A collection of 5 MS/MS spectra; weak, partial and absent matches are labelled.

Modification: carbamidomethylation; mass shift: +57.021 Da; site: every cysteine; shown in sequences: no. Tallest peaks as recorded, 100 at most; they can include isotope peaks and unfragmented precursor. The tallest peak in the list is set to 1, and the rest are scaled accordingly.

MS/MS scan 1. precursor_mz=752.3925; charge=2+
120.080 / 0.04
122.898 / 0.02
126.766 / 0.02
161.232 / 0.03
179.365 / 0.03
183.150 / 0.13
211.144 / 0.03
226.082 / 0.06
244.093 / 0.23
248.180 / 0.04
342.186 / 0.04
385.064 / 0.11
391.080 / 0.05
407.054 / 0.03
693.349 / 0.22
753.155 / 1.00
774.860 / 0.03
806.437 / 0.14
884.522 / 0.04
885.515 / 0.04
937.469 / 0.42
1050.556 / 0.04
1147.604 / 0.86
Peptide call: ENLPIMIFANWR
Match probability: 99%
Identified fragments: 693.349: y5 | 806.437: y6 | 937.469: y7 | 1050.556: y8 | 1147.604: y9 | 244.093: b2 | 226.082: b2-18 | 183.150: int(LP-28) | 211.144: int(LP) | 342.186: int(PIM) | 120.080: immonium F

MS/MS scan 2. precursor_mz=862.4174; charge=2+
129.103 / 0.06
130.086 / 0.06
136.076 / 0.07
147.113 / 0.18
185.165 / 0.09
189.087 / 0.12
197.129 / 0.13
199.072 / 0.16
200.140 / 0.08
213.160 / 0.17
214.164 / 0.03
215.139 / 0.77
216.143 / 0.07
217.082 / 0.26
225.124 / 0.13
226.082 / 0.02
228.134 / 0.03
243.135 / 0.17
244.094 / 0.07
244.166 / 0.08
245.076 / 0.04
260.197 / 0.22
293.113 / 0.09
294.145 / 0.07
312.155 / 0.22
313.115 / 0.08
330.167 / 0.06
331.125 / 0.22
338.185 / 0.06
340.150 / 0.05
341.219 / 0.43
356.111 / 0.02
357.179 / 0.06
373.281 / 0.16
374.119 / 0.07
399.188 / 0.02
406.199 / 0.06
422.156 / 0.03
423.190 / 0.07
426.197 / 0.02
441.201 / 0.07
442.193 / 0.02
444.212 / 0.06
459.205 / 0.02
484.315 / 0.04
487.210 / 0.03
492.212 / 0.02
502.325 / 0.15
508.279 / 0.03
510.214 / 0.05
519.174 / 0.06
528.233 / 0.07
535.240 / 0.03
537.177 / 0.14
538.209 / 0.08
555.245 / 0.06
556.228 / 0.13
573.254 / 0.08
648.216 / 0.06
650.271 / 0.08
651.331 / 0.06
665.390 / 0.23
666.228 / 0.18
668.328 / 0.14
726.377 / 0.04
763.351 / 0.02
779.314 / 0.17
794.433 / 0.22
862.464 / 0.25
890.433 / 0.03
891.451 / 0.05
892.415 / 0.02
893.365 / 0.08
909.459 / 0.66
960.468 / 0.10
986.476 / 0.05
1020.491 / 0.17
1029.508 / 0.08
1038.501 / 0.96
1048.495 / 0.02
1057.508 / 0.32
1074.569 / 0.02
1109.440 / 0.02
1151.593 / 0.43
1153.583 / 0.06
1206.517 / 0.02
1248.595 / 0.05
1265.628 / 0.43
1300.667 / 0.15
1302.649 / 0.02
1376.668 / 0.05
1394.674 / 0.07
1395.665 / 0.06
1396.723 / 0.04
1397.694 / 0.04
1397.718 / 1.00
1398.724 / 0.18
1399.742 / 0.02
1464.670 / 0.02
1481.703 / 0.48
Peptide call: ELSENLEDEYEILK
Match probability: 99%
Identified fragments: 147.113: y1 | 260.197: y2 | 373.281: y3 | 502.325: y4 | 665.390: y5 | 794.433: y6 | 909.459: y7 | 1038.501: y8 | 1151.593: y9 | 1265.628: y10 | 1394.674: y11 | 1481.703: y12 | 243.135: b2 | 330.167: b3 | 459.205: b4 | 573.254: b5 | 129.103: y1-18 | 130.086: y1-17 | 484.315: y4-18 | 891.451: y7-18 | 1020.491: y8-18 | 1248.595: y10-17 | 1376.668: y11-18 | 1464.670: y12-17 | 225.124: b2-18 | 312.155: b3-18 | 441.201: b4-18 | 555.245: b5-18 | 556.228: b5-17 | 668.328: b6-18 | 215.139: a2 | 189.087: int(SE-28) | 199.072: int(SE-18) | 200.140: int(NL-28) | 217.082: int(SE) | 226.082: int(EN-18) | 228.134: int(NL) | 244.094: int(EN) | 245.076: int(ED) | 293.113: int(EY) | 313.115: int(SEN-18) | 331.125: int(SEN) | 356.111: int(EDE-18) | 357.179: int(ENL) | 374.119: int(EDE) | 406.199: int(YEI) | 422.156: int(EYE) | 444.212: int(LSEN) | 535.240: int(EYEI) | 136.076: immonium Y | 216.143: a2 isotope | 1395.665: y11 isotope

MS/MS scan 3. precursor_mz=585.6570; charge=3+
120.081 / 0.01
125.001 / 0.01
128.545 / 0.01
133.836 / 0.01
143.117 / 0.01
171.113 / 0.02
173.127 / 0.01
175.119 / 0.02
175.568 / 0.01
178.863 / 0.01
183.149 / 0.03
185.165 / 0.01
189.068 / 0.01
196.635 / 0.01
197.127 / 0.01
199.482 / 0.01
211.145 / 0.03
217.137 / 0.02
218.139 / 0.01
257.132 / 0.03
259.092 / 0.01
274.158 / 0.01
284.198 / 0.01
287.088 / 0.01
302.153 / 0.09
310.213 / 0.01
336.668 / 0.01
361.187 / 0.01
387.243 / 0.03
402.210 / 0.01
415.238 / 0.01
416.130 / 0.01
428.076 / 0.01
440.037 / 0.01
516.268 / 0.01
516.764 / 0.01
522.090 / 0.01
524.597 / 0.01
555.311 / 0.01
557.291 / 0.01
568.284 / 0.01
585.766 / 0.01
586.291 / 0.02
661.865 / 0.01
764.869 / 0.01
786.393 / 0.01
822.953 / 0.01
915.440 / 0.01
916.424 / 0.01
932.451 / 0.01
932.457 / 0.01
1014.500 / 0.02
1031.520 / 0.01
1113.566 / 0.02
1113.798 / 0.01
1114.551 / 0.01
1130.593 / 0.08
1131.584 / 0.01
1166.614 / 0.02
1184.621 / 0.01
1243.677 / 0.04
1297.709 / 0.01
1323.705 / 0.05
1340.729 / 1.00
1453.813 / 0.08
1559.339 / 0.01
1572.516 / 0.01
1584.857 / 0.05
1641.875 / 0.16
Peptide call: IGMIPIVVEQTGRGER
Match probability: 50%
Other candidates: LGMIPIVVEQTGRGER [50%]
Identified fragments, assuming the first: 175.119: y1 | 361.187: y3 | 402.210: y7^2+ | 932.457: y8 | 1031.520: y9 | 516.268: y9^2+ | 1130.593: y10 | 1243.677: y11 | 1340.729: y12 | 1453.813: y13 | 1584.857: y14 | 1641.875: y15 | 171.113: b2 | 302.153: b3 | 415.238: b4 | 786.393: y7-17 | 1014.500: y9-17 | 1113.566: y10-17 | 1323.705: y12-17 | 661.865: y12-18^2+ | 143.117: a2 | 274.158: a3 | 387.243: a4 | 183.149: int(IP-28) | 189.068: int(GM) | 211.145: int(IP) | 310.213: int(PIV)

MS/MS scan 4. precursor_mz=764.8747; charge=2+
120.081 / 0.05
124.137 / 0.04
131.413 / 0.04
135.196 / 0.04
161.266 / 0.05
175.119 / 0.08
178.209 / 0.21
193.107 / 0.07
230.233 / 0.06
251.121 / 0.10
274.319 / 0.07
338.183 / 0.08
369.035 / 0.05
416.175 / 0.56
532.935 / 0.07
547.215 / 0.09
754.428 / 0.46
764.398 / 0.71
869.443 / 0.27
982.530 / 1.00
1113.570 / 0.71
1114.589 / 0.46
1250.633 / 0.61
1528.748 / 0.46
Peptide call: MFHMLDTEHVLR
Match probability: 99%
Identified fragments: 175.119: y1 | 754.428: y6 | 869.443: y7 | 982.530: y8 | 1113.570: y9 | 1250.633: y10 | 416.175: b3 | 547.215: b4 | 251.121: a2 | 1528.748: precursor | 120.081: immonium F

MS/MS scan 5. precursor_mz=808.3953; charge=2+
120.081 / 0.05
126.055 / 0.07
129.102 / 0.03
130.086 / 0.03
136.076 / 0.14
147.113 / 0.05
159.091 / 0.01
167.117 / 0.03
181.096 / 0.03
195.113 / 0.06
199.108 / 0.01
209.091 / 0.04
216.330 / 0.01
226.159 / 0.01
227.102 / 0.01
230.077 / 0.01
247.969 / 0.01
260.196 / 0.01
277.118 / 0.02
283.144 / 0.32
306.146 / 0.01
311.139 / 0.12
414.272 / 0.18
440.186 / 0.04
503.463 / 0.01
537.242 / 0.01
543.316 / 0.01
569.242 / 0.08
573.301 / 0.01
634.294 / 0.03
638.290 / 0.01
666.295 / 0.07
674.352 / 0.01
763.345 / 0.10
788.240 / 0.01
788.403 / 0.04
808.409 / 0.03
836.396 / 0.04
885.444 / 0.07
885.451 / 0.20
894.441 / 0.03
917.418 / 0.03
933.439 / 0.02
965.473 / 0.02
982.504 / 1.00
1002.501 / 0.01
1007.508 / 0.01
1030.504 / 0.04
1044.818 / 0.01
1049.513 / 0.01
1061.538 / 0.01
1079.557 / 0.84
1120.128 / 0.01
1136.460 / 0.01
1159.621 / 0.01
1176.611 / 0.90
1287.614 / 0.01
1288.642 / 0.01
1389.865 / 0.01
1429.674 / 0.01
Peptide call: YFEPPPPNMEPGIK
Match probability: 99%
Identified fragments: 147.113: y1 | 260.196: y2 | 414.272: y4 | 543.316: y5 | 674.352: y6 | 788.403: y7 | 885.451: y8 | 982.504: y9 | 1079.557: y10 | 1176.611: y11 | 311.139: b2 | 440.186: b3 | 537.242: b4 | 634.294: b5 | 129.102: y1-18 | 130.086: y1-17 | 965.473: y9-17 | 1061.538: y10-18 | 1288.642: y12-17 | 283.144: a2 | 167.117: int(PP-28) | 195.113: int(PP) | 199.108: int(EP-28) | 209.091: int(EP-18) | 227.102: int(EP) | 277.118: int(FE) | 569.242: int(PPNME) | 666.295: int(PPPNME) | 120.081: immonium F | 136.076: immonium Y

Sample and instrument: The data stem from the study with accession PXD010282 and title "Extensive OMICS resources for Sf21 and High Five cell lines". Organisms in this study: Spodoptera frugiperda and Trichoplusia ni. Enzyme used for proteolysis: trypsin. Note that fragments of known charge are reported as if singly charged.